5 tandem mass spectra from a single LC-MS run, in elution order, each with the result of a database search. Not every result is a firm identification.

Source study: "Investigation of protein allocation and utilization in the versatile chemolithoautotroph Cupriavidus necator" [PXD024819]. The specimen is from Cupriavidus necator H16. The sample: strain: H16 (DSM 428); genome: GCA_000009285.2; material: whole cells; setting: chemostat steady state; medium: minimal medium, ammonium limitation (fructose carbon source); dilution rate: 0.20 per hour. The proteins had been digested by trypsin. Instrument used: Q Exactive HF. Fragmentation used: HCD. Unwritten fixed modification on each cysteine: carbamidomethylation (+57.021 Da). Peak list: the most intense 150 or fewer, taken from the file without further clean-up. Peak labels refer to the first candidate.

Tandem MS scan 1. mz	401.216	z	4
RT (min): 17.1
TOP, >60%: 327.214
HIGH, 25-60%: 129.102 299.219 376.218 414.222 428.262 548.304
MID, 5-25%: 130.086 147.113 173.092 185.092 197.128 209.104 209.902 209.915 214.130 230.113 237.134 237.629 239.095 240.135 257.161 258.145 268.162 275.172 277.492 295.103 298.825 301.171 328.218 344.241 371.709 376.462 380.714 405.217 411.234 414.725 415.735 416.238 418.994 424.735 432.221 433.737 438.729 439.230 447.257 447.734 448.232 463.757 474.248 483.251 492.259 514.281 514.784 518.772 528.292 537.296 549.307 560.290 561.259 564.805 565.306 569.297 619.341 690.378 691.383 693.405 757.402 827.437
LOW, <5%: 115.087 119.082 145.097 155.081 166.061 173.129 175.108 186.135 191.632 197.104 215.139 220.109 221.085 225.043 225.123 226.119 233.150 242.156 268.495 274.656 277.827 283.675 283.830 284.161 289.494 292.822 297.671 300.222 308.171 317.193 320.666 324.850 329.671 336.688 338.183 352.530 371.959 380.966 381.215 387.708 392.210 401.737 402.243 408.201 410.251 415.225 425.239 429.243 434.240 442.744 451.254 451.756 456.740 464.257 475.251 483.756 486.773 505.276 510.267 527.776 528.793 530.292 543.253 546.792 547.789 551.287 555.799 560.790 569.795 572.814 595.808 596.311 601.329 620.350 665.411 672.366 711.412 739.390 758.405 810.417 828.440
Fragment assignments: y1-H2O 129.102; y1-NH3 130.086; internal AT-CO 145.097; y1 147.113; internal AT-H2O 155.081; internal AT 173.092; a2 186.135; b2-NH3 197.104; internal HA 209.104; b2 214.130; internal TQ 230.113; internal VH 237.134; b4^2+ 237.629; y2-H2O 257.161; y2-NH3 258.145; y5^2+ 274.656; y2 275.172; a3 299.219; a3 13C 300.222; y6-H2O^2+ 301.171; internal VHA 308.171; b3 327.214; b3 13C 328.218; b6-H2O^2+ 329.671; y7-H2O^2+ 336.688; internal TVH 338.183; y3 376.218; y8-H2O^2+ 405.217; b4-CH4SO 410.251; y8^2+ 414.222; y8^2+ 13C 414.725; y8^2+ 13C2 415.225; y4-H2O 429.243; internal TTVH 439.230; y4 447.257; b8-H2O^2+ 447.734; b8-H2O^2+ 13C 448.232; b8^2+ 456.740; y9^2+ 463.757; y9^2+ 13C 464.257; b4 474.248; b4 13C 475.251; b9-H2O^2+ 483.251; b9-H2O^2+ 13C 483.756; b9^2+ 492.259; y10-H2O^2+ 505.276; y10^2+ 514.281; y10^2+ 13C 514.784; b10-H2O^2+ 518.772; b10^2+ 527.776; y5-H2O 530.292; y5 548.304; y5 13C 549.307; y11-H2O^2+ 555.799; y11^2+ 564.805; y11^2+ 13C 565.306; b11-H2O^2+ 569.297; b11-H2O^2+ 13C 569.795; y6-H2O 601.329; y6 619.341; y6 13C 620.350; y7-H2O 672.366; y7 690.378; y7 13C 691.383; b7-CH4SO 711.412; b7-H2O 757.402; b7-H2O 13C 758.405; y8-NH3 810.417; y8 827.437; y8 13C 828.440
Candidate: RGLM[Oxidation]TTVHAATATQK (confidence 99%)

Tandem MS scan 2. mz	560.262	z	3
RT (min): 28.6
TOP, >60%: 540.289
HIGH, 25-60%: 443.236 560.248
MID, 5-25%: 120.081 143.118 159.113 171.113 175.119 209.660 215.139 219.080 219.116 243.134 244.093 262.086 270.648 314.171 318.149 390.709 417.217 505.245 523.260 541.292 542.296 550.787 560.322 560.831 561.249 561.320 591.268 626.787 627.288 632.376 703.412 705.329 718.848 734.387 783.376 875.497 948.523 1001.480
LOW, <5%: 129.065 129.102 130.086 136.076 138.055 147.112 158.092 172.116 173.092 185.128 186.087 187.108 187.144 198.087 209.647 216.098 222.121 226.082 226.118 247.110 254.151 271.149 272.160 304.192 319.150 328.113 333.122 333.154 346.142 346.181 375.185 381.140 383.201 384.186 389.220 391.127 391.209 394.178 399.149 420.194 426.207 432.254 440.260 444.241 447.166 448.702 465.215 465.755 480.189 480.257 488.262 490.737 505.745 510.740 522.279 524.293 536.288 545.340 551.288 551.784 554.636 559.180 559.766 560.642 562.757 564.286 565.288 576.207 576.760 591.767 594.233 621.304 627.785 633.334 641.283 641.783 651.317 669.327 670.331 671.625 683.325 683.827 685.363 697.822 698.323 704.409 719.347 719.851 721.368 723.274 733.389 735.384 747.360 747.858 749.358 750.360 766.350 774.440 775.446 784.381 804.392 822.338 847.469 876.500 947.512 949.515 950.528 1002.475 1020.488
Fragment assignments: Imm-F 120.081; a2 143.118; y1-NH3 158.092; b2 171.113; b2 13C 172.116; y1 175.119; internal GQ 186.087; internal NE-CO 216.098; internal AM[Oxidation] 219.080; internal M[Oxidation]V-CO 219.116; y4^2+ 222.121; internal NE-H2O 226.082; internal NE 244.093; internal M[Oxidation]V 247.110; b3-CH4SO 254.151; internal M[Oxidation]N 262.086; y5^2+ 270.648; y5^2+ 13C 271.149; b3 318.149; b3 13C 319.150; internal GQM[Oxidation] 333.122; internal FGQ 333.154; y3 346.181; a4 389.220; internal M[Oxidation]NE 391.127; internal M[Oxidation]VF 394.178; b4 417.217; y4-NH3 426.207; y4 443.236; y4 13C 444.241; internal GQM[Oxidation]N 447.166; internal AM[Oxidation]VF 465.215; internal FGQM[Oxidation] 480.189; y5-NH3 523.260; a5 536.288; y5 540.289; y5 13C 541.292; y5 13C2 542.296; b5 564.286; b5 13C 565.288; b6 621.304; y6-H2O 651.317; y6 669.327; y6 13C 670.331; b7-CH4SO 685.363; a7 721.368; b7 749.358; b7 13C 750.360; y7-NH3 766.350; y7 783.376; y7 13C 784.381
Candidate: VAM[Oxidation]VFGQM[Oxidation]NEPPGNR (confidence 99%)

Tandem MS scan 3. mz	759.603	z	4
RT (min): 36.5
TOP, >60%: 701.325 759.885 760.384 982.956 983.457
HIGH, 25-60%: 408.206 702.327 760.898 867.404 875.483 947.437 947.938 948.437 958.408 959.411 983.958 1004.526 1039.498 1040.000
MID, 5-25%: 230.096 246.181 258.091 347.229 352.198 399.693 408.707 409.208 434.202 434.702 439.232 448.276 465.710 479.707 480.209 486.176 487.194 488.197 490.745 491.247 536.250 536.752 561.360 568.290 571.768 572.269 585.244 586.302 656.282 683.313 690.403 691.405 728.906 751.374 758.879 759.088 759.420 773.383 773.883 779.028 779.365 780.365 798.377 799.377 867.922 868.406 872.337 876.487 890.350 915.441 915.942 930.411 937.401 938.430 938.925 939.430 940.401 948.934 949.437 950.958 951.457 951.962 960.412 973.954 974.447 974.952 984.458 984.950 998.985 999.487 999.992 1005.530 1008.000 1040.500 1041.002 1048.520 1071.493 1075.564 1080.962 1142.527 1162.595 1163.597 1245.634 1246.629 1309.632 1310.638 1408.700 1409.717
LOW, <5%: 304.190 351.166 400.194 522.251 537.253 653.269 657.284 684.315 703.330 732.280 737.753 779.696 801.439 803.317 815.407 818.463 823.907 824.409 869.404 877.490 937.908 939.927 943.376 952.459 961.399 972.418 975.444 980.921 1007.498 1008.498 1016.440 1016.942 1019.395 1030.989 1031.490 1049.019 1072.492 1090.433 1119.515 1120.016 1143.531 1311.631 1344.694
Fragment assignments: internal PC-CO 230.096; y2 246.181; internal PC 258.091; y3 347.229; b6^2+ 351.166; b3 352.198; b7^2+ 399.693; b7^2+ 13C 400.194; b4 439.232; y4 448.276; b8^2+ 479.707; b8^2+ 13C 480.209; internal CSTH 486.176; internal HSFD 487.194; internal HSFD 13C 488.197; b9^2+ 536.250; b9^2+ 13C 536.752; b9^2+ 13C2 537.253; y5 561.360; b5-H2O 568.290; b10^2+ 571.768; b10^2+ 13C 572.269; b5 586.302; b6-H2O 683.313; b6-H2O 13C 684.315; y6 690.403; y6 13C 691.405; b6 701.325; b6 13C 702.327; b6 13C2 703.330; y14^2+ 773.383; y14^2+ 13C 773.883; y21^3+ 779.028; y21^3+ 13C 779.365; y21^3+ 13C2 779.696; b7 798.377; b7 13C 799.377; y7-NH3 801.439; y7 818.463; y15^2+ 823.907; y15^2+ 13C 824.409; y8 875.483; y8 13C 876.487; y8 13C2 877.490; y17-CH4SO^2+ 915.441; y17-CH4SO^2+ 13C 915.942; a8 930.411; b16^2+ 937.401; b16^2+ 13C 937.908; y17-H2O^2+ 938.430; y17-H2O^2+ 13C 938.925; y17-H2O^2+ 13C2 939.430; y17-H2O^2+ 13C3 939.927; b8-H2O 940.401; y17^2+ 947.437; y17^2+ 13C 947.938; y17^2+ 13C2 948.437; y17^2+ 13C3 948.934; y18-CH4SO^2+ 950.958; y18-CH4SO^2+ 13C 951.457; y18-CH4SO^2+ 13C2 951.962; y18-CH4SO^2+ 13C3 952.459; b8 958.408; b8 13C 959.411; b8 13C2 960.412; y18-H2O^2+ 973.954; y18-NH3^2+ 974.447; y18-NH3^2+ 13C 974.952; b17^2+ 980.921; y18^2+ 982.956; y18^2+ 13C 983.457; y18^2+ 13C2 983.958; y18^2+ 13C3 984.458; y9 1004.526; y9 13C 1005.530; y19-CH4SO^2+ 1007.498; y19-CH4SO^2+ 13C 1008.000; y19-CH4SO^2+ 13C2 1008.498; b18^2+ 1016.440; b18^2+ 13C 1016.942; y19-NH3^2+ 1030.989; y19-NH3^2+ 13C 1031.490; y19^2+ 1039.498; y19^2+ 13C 1040.000; y19^2+ 13C2 1040.500; y19^2+ 13C3 1041.002; b9 1071.493; b9 13C 1072.492; y10 1075.564; b19^2+ 1080.962; y20^2+ 1119.515; y20^2+ 13C 1120.016; b10 1142.527; b10 13C 1143.531; y11 1162.595; y11 13C 1163.597; y12-CH4SO 1245.634; y12-CH4SO 13C 1246.629; y12 1309.632; y12 13C 1310.638; y12 13C2 1311.631; y13-CH4SO 1344.694; y13 1408.700
Candidate: TLHSFDPCLACSTHVM[Oxidation]SAEGQELTTVK (confidence 99%)

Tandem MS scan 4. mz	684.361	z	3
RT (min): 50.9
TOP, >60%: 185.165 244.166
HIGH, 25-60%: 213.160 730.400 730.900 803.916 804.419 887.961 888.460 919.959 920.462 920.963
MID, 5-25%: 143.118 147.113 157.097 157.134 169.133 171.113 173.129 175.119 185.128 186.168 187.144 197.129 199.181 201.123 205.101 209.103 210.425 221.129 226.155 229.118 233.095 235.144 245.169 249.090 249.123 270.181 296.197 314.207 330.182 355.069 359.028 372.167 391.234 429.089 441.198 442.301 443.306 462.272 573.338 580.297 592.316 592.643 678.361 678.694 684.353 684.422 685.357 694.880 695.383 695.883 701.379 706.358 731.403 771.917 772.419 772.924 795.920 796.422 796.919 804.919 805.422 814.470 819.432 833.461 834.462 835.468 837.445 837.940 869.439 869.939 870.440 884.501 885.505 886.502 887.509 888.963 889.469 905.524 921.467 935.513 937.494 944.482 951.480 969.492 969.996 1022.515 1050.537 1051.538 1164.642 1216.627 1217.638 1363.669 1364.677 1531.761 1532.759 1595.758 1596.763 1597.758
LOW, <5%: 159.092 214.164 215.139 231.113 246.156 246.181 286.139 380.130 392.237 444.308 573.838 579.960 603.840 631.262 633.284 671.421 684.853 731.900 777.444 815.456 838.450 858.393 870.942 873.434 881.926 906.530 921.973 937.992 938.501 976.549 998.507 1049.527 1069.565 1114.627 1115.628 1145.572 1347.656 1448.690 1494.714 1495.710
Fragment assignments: y1 147.113; internal IA-CO 157.134; internal VT-CO 173.129; internal IA 185.128; a2 185.165; a2 13C 186.168; internal VT 201.123; internal TM-CO 205.101; b2 213.160; b2 13C 214.164; y2-H2O 226.155; internal TM 233.095; y2 244.166; y2 13C 245.169; b3-H2O 296.197; b3 314.207; internal TMM[Oxidation] 380.130; y3 391.234; y3 13C 392.237; y4 462.272; y10^2+ 573.338; y10^2+ 13C 573.838; y16^3+ 579.960; y16^3+ 13C 580.297; p-H2O^3+ 678.361; p-H2O^3+ 13C 678.694; y13^2+ 694.880; y13^2+ 13C 695.383; y13^2+ 13C2 695.883; y14^2+ 730.400; y14^2+ 13C 730.900; y14^2+ 13C2 731.403; y14^2+ 13C3 731.900; y15-CH4SO^2+ 771.917; y15-CH4SO^2+ 13C 772.419; y15-CH4SO^2+ 13C2 772.924; y15^2+ 803.916; y15^2+ 13C 804.419; y15^2+ 13C2 804.919; y15^2+ 13C3 805.422; y16^2+ 869.439; y16^2+ 13C 869.939; y16^2+ 13C2 870.440; y16^2+ 13C3 870.942; y17-CH4SO^2+ 887.961; y17-CH4SO^2+ 13C 888.460; y17-CH4SO^2+ 13C2 888.963; y17-CH4SO^2+ 13C3 889.469; y17^2+ 919.959; y17^2+ 13C 920.462; y17^2+ 13C2 920.963; y17^2+ 13C3 921.467; y18-CH4SO^2+ 937.494; y18-CH4SO^2+ 13C 937.992; y18-CH4SO^2+ 13C2 938.501; y18^2+ 969.492; y18^2+ 13C 969.996
Candidate: IVTMM[Oxidation]AGADSIRDVIAFPK (confidence 75%); or IVTM[Oxidation]MAGADSIRDVIAFPK (confidence 25%)
The peaks do not settle the modification site.
Probable second peptide in the scan: AHYVCLNIECGKETLAELEHAFK [z=4] - b2 209.103; b3 372.167; b5 631.262; b7 858.393; y8 944.482

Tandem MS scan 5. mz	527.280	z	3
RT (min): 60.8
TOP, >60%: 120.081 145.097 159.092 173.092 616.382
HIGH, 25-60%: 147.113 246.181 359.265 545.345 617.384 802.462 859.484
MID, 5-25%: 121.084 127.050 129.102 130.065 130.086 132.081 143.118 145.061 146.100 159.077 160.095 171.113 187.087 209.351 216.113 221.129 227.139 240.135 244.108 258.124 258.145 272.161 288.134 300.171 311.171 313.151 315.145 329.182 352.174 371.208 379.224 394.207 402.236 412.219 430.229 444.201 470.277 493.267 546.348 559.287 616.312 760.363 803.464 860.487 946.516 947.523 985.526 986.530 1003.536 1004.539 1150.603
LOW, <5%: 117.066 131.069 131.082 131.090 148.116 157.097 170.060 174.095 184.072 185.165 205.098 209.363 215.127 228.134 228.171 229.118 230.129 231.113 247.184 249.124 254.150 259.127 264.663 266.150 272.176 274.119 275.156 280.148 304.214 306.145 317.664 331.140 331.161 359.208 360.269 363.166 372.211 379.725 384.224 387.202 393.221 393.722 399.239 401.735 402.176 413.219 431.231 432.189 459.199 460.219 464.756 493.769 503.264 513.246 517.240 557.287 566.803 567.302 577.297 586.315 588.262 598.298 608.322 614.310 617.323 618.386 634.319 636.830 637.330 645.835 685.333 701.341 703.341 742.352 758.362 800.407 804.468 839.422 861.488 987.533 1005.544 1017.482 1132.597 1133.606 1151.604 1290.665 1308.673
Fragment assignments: internal GS-CO 117.066; Imm-F 120.081; Imm-F 13C 121.084; internal GS-H2O 127.050; y1-H2O 129.102; y1-NH3 130.086; internal GT-CO 131.082; y1-NH3 13C 131.090; internal AV-CO 143.118; internal GS 145.061; a2 145.097; a2 13C 146.100; y1 147.113; y1 13C 148.116; internal VG 157.097; internal GT 159.077; Imm-W 159.092; Imm-W 13C 160.095; internal AV 171.113; b2 173.092; b2 13C 174.095; internal FG 205.098; internal GW-CO 216.113; internal TF-CO 221.129; internal AVG 228.134; y2-H2O 228.171; internal WA-CO 230.129; internal TF-H2O 231.113; internal VGT-H2O 240.135; internal GW 244.108; y2 246.181; y2 13C 247.184; internal TF 249.124; b3-H2O 254.150; internal WA 258.124; internal VGT 258.145; internal WA 13C 259.127; y4-NH3^2+ 264.663; b3 272.161; internal WL-CO 272.176; internal GTF-H2O 288.134; internal WL 300.171; internal GTF 306.145; b4-H2O 311.171; internal GWA 315.145; b4 329.182; internal SGW 331.140; y3 359.265; y3 13C 360.269; internal GTFG 363.166; internal AWL 371.208; internal AWL 13C 372.211; y6-NH3^2+ 393.221; y6-NH3^2+ 13C 393.722; internal WLV 399.239; y6^2+ 401.735; internal SGWA 402.176; a5 402.236; b5-H2O 412.219; b5-H2O 13C 413.219; b5 430.229; b5 13C 431.231; internal WAW 444.201; y8-H2O^2+ 464.756; internal AWLV 470.277; y9-H2O^2+ 493.267; y9-H2O^2+ 13C 493.769; y4 545.345; y4 13C 546.348; internal WAWL 557.287; b6-H2O 559.287; y10-H2O^2+ 566.803; y10-H2O^2+ 13C 567.302; b6 577.297; b7-H2O 616.312; y5 616.382; y11-H2O^2+ 617.323; y5 13C 617.384; y5 13C2 618.386; b7 634.319; y12-H2O^2+ 645.835; b8-H2O 703.341; b9-H2O 760.363; y6 802.462; y6 13C 803.464; y6 13C2 804.468; y7 859.484; y7 13C 860.487; y7 13C2 861.488; y8 946.516; y8 13C 947.523; y9-H2O 985.526; y9-H2O 13C 986.530; y9-H2O 13C2 987.533; y9 1003.536; y9 13C 1004.539; y9 13C2 1005.544; b11-H2O 1017.482; y10-H2O 1132.597; y10-H2O 13C 1133.606; y10 1150.603; y10 13C 1151.604; y12-H2O 1290.665; y12 1308.673
Candidate: TAVGTFGSGWAWLVK (confidence 99%)